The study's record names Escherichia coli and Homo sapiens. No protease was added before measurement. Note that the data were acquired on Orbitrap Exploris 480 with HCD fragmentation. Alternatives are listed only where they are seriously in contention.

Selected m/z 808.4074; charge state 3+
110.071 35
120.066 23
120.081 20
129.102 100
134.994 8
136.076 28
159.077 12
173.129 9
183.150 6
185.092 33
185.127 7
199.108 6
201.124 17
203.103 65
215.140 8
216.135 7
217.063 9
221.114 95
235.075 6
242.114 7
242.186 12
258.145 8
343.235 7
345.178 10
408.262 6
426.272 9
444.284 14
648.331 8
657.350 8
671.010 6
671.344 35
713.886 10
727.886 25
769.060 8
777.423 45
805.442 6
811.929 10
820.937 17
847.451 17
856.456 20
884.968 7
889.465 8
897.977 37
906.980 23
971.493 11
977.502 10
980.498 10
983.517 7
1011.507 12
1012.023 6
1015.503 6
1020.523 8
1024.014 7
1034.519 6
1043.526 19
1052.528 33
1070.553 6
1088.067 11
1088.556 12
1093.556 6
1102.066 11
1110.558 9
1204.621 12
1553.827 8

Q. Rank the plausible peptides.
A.
1. KLTTPTYGDLNHLVSATM(ox)SGVTT (0.99)

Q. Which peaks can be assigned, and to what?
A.
- immonium H, 110.071
- y1, 120.066
- immonium Y, 136.076
- int(SA), 159.077
- int(VT-28), 173.129
- int(TP), 199.108
- int(VT), 201.124
- y2-18, 203.103
- int(LT), 215.140
- int(M(ox)S-18), 217.063
- y2, 221.114
- int(M(ox)S), 235.075
- b2, 242.186
- int(VSA), 258.145
- b3, 343.235
- int(SGVT), 345.178
- b4-18, 426.272
- b4, 444.284
- b12^2+, 671.344
- b13^2+, 727.886
- b14^2+, 777.423
- b7, 805.442
- b15-18^2+, 811.929
- b15^2+, 820.937
- b16-18^2+, 847.451
- b16^2+, 856.456
- b17-18^2+, 897.977
- b17^2+, 906.980
- b18-18^2+, 971.493
- b9, 977.502
- b18^2+, 980.498
- b19-17^2+, 1015.503
- b19^2+, 1024.014
- b20-18^2+, 1043.526
- b20^2+, 1052.528
- b21-17^2+, 1093.556
- b21^2+, 1102.066
- b11, 1204.621
- b14, 1553.827